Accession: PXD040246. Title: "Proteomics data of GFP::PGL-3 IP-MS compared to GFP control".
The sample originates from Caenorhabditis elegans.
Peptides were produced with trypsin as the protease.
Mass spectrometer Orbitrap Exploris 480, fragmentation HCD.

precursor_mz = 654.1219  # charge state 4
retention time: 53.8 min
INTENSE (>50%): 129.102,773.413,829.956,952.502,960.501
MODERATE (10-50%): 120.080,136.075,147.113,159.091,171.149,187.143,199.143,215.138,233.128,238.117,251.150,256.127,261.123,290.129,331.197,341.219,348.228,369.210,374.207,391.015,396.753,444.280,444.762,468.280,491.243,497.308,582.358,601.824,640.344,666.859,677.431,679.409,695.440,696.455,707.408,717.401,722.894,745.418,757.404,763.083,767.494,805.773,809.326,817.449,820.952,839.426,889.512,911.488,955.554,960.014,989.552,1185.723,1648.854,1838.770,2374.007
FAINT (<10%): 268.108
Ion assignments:
- 147.113: y1+
- 491.243: y4+
- 839.426: y7+
- 952.502: y8+
- 601.824: y10++
- 722.894: y12++
- 773.413: y13++
- 829.956: y14++
- 911.488: y15++
- 960.014: y16++
- 640.344: y16+++
- 763.083: y20+++
- 805.773: y21+++
- 199.143: b2+
- 582.358: b6+
- 695.440: b7+
- 348.228: b7++
- 396.753: b8++
- 955.554: b9+
- 129.102: y1-H2O+
- 820.952: y14-H2O++
- 677.431: b7-H2O+
- 989.552: b18-NH3++
- 171.149: a2+
- 187.143: TL-CO internal
- 215.138: TL internal
- 233.128: PY-CO internal
- 238.117: PGT-H2O internal
- 251.150: HI internal
- 256.127: PGT internal
- 261.123: PY internal
- 369.210: PGTL internal
- 374.207: LPY internal
- 136.075: imm Y
Proposed sequence: VVKPGTLPYLTIEHILGYKENTK
Match confidence: 0.99
Mods: none; Theoretical neutral mass: 2612.4578 Da; Precursor error: +0.3 ppm; Intensity explained: 66%; Backbone bonds with an ion: 13 of 22; From protein: Protein kinase domain-containing protein (CELE_F52B5.2, Q20643); Position in protein: 166-188; Order taken from the database: P4-T6, I12-E13, H14-I15, G17-K19, E20-T22